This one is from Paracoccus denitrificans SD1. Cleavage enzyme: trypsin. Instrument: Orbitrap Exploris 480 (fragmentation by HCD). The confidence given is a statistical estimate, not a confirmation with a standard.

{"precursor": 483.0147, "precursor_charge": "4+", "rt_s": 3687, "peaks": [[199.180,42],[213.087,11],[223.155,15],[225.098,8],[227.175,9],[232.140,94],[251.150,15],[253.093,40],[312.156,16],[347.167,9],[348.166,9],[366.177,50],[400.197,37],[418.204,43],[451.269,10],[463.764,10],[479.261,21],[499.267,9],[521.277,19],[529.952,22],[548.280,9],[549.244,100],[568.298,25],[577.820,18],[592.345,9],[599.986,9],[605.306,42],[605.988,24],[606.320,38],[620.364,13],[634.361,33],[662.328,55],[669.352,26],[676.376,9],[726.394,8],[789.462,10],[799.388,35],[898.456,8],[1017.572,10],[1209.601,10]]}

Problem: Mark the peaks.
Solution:
mz,ion
232.140,y2
347.167,y3
418.204,y4
549.244,y5
662.328,y6
799.388,y7
400.197,y7++
898.456,y8
499.267,y9++
1209.601,y11
605.306,y11++
669.352,y12++
529.952,y14+++
568.298,y15+++
605.988,y16+++
227.175,b2
479.261,b4
592.345,b5
634.361,b11++
199.180,a2
451.269,a4
213.087,internal-PD
223.155,internal-HI-CO
225.098,internal-DH-CO
251.150,internal-HI
253.093,internal-DH
312.156,internal-PDV
366.177,internal-LDH
548.280,internal-PDVVH
606.320,y16+++ isotope

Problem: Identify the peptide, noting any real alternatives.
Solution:
1. LLDHIKPDVVHIMADGR: near certain, 99%

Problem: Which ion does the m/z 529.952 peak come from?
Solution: mz=529.952; ion=y14+++; description=the last 14 residues (HIKPDVVHIMADGR), charge 3+